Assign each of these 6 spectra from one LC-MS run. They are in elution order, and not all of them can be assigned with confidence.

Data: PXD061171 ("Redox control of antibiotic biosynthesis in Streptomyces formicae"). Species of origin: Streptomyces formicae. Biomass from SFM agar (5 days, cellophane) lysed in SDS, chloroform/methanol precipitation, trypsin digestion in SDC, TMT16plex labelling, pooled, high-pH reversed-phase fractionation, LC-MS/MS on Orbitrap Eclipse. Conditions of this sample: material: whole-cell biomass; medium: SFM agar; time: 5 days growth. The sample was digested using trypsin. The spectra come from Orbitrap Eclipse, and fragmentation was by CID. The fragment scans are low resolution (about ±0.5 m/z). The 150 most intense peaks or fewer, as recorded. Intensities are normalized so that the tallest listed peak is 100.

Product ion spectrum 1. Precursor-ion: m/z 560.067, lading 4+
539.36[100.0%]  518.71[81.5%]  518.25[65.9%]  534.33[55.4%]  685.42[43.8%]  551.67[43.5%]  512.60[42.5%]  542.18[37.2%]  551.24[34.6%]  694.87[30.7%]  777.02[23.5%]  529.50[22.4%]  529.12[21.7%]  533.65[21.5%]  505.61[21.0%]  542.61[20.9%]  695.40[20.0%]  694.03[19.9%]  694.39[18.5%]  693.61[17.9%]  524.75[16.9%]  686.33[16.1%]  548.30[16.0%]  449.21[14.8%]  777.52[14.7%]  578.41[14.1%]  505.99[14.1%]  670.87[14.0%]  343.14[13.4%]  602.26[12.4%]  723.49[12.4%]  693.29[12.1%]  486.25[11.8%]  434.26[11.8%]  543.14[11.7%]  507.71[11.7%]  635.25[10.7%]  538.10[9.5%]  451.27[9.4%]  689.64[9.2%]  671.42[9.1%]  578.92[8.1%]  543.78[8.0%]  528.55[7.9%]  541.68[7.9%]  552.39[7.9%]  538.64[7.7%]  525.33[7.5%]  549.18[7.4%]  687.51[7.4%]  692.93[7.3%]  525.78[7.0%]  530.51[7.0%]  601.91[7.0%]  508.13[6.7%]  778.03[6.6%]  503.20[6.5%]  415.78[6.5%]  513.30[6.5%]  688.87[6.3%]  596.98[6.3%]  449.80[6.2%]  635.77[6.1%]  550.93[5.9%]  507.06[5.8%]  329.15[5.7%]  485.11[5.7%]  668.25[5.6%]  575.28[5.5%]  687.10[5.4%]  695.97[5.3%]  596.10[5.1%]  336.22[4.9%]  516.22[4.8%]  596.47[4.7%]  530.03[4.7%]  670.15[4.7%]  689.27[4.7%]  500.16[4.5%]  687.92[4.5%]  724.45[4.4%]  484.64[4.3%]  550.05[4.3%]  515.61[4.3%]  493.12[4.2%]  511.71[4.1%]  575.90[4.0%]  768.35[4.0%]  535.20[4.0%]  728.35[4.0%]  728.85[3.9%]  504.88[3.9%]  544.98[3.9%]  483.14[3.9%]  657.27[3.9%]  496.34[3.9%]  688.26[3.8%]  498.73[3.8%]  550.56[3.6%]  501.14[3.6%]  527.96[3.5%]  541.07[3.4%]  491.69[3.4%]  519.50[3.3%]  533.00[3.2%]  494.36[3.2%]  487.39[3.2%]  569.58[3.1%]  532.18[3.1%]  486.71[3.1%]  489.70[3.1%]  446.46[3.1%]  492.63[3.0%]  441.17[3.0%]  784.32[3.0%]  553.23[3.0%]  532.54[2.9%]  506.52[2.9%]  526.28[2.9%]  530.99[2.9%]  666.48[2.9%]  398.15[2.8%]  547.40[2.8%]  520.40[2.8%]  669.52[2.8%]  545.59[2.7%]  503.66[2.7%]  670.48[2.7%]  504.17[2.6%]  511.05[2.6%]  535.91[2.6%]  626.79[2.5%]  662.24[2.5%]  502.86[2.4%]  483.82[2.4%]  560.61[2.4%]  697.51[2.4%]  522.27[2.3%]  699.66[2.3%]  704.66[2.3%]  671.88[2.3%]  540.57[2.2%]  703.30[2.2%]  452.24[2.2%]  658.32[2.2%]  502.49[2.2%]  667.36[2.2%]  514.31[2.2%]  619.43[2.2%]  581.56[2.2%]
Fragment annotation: 451.27 y1 +K(tmtpro), 723.49 y4 +GNT, 670.87 y7^2 +ANK(tmtpro), 777.02 y9^2 +PD, 434.26 b1 +(tmtpro)-E, 548.30 b2 +N, 685.42 b3 +H, 343.14 b3^2, 449.21 b5^2 +PD, 542.18 b7^2 +AN, 452.24 y1 M+1, 549.18 b2 M+1, 686.33 b3 M+1, 724.45 y4 M+1
Top hit: (tmtpro)-ENHPDANK(tmtpro)GNTK(tmtpro)
Match probability: 0.95
Order not shown by the fragments: P4-D5, A6-N7, G9-T11

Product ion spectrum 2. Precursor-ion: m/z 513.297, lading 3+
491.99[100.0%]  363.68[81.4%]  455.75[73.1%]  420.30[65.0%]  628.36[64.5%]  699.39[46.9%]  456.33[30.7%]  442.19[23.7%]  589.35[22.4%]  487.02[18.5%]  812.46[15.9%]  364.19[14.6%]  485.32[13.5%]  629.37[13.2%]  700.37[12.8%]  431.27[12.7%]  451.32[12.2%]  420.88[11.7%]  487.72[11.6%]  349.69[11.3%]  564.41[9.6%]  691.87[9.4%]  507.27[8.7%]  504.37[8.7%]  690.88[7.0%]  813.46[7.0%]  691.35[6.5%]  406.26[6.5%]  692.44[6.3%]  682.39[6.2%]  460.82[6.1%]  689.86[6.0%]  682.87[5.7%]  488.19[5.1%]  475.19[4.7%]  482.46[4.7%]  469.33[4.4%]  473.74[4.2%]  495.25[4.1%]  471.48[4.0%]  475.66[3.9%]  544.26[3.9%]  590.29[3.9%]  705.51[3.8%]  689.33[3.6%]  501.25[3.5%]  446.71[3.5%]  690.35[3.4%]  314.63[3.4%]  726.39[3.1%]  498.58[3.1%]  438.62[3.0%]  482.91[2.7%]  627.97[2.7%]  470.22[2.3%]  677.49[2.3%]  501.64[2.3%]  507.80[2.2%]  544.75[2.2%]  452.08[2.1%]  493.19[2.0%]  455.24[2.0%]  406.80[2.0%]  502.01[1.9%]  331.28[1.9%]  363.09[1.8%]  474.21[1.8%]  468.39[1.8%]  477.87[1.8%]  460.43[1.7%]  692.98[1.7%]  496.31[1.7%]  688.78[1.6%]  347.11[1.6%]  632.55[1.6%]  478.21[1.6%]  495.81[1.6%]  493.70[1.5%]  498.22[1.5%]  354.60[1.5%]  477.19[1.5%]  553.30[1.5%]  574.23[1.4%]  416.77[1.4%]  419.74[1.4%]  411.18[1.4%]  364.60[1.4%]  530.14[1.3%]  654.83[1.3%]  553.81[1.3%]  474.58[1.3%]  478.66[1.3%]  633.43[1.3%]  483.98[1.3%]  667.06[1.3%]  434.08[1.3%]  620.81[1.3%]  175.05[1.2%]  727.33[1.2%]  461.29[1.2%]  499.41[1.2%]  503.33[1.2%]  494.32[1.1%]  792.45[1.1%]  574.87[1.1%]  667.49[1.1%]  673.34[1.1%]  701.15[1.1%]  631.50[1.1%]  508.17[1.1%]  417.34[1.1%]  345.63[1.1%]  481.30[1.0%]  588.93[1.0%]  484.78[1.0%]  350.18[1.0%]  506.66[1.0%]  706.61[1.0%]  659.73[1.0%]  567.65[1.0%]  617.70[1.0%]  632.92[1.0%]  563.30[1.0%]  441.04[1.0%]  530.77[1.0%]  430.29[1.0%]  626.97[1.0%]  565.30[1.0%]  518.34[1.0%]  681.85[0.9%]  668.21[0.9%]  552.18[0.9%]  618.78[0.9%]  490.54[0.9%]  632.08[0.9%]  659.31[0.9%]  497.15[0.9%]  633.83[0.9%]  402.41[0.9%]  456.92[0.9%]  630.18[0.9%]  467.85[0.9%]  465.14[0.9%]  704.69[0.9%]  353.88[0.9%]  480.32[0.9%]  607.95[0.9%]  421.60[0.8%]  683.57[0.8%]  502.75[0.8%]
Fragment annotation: 628.36 y5, 699.39 y6 +A, 812.46 y7 +L, 589.35 b4, 726.39 b5 +H, 363.68 b5^2, 420.30 b6^2 +L, 455.75 b7^2 +A, 504.37 b8^2 +P, 507.27 precursor-H2O^3, 590.29 b4 M+1, 629.37 y5 M+1, 700.37 y6 M+1, 727.33 b5 M+1, 813.46 y7 M+1
Top hit: (tmtpro)-VGGAHLAPVQER
Match probability: 0.90
Order not shown by the fragments: V1-A4, V9-R12

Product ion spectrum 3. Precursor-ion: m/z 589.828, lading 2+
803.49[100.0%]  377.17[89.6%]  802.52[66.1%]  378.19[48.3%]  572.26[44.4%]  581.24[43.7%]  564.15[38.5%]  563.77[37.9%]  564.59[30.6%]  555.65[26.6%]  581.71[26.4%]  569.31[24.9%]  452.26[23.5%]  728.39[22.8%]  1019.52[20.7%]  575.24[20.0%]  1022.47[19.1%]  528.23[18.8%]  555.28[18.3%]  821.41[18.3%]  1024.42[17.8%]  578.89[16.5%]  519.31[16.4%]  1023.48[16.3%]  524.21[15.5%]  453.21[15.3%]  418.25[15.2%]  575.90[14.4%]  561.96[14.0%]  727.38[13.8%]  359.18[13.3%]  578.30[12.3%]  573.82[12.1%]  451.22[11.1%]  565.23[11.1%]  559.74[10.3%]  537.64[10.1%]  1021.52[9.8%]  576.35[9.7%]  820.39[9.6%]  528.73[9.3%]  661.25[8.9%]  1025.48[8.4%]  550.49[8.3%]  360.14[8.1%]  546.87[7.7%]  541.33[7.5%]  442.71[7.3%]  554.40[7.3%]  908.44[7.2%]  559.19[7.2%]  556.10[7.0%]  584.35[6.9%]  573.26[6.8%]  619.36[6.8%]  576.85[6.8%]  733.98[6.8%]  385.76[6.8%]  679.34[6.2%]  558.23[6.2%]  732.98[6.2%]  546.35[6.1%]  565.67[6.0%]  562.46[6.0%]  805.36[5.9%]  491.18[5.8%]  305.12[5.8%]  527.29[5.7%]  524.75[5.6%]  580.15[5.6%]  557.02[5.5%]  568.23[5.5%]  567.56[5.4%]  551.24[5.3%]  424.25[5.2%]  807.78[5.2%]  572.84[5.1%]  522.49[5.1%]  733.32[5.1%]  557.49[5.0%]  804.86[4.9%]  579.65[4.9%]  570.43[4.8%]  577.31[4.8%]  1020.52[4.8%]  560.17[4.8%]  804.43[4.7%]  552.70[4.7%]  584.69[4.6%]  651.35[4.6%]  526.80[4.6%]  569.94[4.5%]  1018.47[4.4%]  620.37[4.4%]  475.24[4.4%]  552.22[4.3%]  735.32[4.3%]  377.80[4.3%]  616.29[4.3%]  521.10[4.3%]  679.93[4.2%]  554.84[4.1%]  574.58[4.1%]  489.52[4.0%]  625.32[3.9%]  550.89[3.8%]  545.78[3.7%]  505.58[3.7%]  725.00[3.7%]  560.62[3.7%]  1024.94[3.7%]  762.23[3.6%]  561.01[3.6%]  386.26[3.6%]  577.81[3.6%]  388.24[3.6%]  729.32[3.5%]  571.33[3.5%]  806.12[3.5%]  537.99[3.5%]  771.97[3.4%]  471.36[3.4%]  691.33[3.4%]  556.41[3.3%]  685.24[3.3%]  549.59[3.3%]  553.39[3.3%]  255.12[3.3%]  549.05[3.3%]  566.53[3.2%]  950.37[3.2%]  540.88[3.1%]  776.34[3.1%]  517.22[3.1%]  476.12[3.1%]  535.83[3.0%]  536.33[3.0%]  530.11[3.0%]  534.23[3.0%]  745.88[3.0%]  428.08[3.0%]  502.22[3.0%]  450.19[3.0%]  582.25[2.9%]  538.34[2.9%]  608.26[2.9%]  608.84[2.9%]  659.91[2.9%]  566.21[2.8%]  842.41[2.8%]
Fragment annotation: no ion series assigned
Top hit: unidentified

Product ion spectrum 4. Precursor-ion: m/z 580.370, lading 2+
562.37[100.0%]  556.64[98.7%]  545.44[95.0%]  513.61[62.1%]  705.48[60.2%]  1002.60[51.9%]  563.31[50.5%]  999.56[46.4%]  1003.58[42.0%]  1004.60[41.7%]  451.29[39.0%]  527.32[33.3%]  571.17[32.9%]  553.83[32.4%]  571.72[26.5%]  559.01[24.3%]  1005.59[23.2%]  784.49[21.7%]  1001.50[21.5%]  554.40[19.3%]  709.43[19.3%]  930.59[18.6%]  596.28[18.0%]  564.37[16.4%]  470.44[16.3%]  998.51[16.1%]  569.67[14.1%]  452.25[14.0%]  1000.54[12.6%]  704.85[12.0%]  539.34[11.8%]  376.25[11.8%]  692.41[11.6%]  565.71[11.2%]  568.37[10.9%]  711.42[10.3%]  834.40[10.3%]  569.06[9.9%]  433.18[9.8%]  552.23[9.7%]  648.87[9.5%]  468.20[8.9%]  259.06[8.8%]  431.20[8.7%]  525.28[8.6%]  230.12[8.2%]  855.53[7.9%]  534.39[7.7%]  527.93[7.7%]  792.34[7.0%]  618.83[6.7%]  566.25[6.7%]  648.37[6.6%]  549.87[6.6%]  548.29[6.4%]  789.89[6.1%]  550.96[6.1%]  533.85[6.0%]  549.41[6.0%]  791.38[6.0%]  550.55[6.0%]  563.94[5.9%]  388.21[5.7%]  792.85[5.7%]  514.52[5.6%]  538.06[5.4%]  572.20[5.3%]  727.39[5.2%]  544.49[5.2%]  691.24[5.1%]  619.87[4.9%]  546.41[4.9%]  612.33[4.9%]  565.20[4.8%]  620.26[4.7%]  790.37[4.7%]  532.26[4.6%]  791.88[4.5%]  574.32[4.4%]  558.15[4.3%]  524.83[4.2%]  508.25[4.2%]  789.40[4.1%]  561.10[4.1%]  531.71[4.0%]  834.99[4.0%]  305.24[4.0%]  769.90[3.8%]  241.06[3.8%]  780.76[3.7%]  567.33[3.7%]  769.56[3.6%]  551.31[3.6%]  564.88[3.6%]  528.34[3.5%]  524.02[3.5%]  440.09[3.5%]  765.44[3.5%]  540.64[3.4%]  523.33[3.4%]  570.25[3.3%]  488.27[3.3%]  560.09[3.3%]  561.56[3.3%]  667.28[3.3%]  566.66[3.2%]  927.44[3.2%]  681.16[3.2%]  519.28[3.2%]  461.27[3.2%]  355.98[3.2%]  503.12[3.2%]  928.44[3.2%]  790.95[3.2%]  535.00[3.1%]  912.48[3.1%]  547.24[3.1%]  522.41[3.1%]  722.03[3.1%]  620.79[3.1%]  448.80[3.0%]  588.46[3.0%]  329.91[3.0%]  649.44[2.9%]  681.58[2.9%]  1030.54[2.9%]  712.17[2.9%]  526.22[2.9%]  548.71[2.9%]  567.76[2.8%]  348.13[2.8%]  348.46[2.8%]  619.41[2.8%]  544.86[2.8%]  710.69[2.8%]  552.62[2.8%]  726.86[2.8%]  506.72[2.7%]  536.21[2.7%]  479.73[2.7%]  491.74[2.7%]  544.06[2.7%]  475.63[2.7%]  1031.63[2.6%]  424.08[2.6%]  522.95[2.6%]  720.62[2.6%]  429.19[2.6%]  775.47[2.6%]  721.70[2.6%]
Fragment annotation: no ion series assigned
Top hit: no confident match

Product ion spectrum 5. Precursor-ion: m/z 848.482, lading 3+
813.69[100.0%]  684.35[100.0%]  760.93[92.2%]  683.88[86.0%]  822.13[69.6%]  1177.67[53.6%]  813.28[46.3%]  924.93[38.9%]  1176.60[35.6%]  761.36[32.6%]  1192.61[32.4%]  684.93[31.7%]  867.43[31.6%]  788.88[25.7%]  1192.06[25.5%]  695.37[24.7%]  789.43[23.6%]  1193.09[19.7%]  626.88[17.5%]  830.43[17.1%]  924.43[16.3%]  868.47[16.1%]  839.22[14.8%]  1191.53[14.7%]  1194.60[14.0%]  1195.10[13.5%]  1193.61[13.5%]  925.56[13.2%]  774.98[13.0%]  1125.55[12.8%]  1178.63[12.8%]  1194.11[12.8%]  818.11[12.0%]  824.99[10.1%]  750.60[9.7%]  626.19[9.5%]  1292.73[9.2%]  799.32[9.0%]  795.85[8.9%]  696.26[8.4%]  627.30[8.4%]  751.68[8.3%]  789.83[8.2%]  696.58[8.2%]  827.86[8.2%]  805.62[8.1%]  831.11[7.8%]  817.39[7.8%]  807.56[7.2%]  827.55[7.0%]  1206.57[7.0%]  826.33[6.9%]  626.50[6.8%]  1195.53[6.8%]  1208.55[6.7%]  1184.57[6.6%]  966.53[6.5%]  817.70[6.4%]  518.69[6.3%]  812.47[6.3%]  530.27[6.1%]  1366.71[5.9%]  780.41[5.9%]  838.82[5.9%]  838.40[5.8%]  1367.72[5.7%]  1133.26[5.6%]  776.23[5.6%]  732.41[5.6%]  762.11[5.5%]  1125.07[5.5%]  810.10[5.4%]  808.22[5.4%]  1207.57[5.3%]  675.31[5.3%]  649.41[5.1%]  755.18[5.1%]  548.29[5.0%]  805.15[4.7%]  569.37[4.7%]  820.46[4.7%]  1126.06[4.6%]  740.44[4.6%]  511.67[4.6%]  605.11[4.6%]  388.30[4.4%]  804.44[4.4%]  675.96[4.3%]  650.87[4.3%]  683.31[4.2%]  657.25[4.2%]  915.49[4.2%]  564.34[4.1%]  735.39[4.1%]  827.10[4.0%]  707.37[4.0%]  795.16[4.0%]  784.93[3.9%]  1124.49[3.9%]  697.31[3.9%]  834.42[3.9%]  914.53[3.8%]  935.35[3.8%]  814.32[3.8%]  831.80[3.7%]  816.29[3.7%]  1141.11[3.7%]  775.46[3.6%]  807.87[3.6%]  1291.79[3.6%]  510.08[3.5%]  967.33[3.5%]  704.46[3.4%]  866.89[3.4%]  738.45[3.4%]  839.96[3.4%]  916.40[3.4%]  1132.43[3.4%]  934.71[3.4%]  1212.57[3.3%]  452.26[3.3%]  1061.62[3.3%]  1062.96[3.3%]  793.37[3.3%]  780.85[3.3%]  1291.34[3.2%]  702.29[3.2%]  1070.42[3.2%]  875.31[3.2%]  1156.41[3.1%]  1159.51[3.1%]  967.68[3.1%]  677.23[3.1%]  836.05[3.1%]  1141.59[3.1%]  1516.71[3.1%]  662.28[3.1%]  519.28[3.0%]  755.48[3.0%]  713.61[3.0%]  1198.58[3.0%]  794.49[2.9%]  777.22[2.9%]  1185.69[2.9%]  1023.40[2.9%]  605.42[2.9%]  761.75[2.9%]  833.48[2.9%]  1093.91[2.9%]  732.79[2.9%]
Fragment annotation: no ion series assigned
Top hit: unknown

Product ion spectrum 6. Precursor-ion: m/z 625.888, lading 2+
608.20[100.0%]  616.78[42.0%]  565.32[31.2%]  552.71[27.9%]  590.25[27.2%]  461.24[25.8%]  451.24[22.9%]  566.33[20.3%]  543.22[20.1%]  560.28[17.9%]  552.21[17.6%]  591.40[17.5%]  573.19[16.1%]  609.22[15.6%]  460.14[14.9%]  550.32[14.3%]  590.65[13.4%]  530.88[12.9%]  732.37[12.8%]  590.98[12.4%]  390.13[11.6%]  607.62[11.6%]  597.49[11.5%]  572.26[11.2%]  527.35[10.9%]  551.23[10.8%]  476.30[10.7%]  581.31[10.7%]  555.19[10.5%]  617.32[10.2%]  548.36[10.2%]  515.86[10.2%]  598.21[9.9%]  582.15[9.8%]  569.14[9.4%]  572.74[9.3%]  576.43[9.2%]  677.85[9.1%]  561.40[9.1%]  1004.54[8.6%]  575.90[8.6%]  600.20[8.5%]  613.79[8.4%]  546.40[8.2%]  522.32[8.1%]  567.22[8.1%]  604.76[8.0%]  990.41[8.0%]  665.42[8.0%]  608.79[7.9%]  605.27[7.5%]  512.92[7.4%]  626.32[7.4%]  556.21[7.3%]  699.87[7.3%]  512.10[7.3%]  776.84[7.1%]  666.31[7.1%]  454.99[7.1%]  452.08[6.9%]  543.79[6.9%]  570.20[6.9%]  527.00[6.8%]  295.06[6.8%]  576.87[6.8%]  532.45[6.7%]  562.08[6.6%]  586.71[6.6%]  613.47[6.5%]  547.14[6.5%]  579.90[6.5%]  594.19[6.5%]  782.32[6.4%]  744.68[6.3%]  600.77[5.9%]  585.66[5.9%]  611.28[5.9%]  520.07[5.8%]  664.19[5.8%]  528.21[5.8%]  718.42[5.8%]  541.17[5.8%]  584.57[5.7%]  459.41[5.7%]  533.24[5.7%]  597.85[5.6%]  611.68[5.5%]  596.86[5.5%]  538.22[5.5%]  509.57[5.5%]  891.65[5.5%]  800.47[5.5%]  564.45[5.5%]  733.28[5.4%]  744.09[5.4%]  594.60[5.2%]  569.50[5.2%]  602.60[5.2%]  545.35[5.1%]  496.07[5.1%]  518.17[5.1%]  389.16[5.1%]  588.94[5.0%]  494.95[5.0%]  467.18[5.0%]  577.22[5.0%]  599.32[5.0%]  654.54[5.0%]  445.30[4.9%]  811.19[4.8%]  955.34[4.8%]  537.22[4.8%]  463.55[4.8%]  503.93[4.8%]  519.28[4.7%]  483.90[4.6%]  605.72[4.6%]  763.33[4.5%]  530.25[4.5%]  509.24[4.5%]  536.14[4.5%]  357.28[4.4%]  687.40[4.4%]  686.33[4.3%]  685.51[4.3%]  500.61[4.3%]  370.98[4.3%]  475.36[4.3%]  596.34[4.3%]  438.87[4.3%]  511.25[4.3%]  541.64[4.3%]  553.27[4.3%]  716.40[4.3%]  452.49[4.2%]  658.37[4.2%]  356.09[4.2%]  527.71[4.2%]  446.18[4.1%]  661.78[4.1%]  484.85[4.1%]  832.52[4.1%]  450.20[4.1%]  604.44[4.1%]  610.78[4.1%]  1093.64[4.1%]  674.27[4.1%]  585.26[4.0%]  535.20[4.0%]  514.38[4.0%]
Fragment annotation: no ion series assigned
Top hit: unknown